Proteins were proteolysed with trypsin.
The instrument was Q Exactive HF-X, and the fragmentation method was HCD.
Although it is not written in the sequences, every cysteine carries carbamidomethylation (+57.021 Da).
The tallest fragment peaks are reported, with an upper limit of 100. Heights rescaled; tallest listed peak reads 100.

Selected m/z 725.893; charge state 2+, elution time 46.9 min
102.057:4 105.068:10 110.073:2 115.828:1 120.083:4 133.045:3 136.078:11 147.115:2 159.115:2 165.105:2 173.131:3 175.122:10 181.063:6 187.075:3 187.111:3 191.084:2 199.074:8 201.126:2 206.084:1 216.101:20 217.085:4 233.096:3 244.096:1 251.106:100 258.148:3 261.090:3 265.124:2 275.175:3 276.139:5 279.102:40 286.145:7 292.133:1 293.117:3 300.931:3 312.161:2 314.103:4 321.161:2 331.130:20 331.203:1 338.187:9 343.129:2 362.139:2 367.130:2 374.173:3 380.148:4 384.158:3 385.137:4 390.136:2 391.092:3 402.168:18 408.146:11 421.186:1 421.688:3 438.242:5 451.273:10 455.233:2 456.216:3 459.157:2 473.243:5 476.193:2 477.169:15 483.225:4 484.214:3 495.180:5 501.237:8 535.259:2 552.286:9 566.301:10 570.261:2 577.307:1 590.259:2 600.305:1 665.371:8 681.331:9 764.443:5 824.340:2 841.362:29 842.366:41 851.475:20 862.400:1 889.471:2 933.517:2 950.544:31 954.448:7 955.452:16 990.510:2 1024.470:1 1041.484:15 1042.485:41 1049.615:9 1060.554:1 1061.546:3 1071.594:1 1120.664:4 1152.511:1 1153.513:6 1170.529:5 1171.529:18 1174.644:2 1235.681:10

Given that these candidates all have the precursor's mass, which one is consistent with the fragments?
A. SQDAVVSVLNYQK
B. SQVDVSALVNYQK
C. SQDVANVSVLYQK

A, i.e. SQDAVVSVLNYQK.

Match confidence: very strong, 99%
Peak identities: immonium Y at 136.078, y1 at 147.115, b2-NH3 at 199.074, b2 at 216.101, y2-NH3 at 258.148, y2 at 275.175, int DAV at 286.145, b3-NH3 at 314.103, b3 at 331.130, a4 at 374.173, b4-H2O at 384.158, b4-NH3 at 385.137, b4 at 402.168, y3 at 438.242, a5 at 473.243, b5-H2O at 483.225, b5-NH3 at 484.214, b5 at 501.237, y4-NH3 at 535.259, y4 at 552.286, b6 at 600.305, y5 at 665.371, y6 at 764.443, y7 at 851.475, y8-NH3 at 933.517, y8 at 950.544, y9 at 1049.615, y11 at 1235.681
Another precursor seems to contribute: DYESICDDIYR, charge 2, m/z 724.82; its peaks: y1 at 175.122, b2 at 279.102, y2 at 338.187, b3 at 408.146, y3 at 451.273, b4 at 495.180, y4 at 566.301, y5 at 681.331, y6 at 841.362, y7 at 954.448, y8 at 1041.484, y9 at 1170.529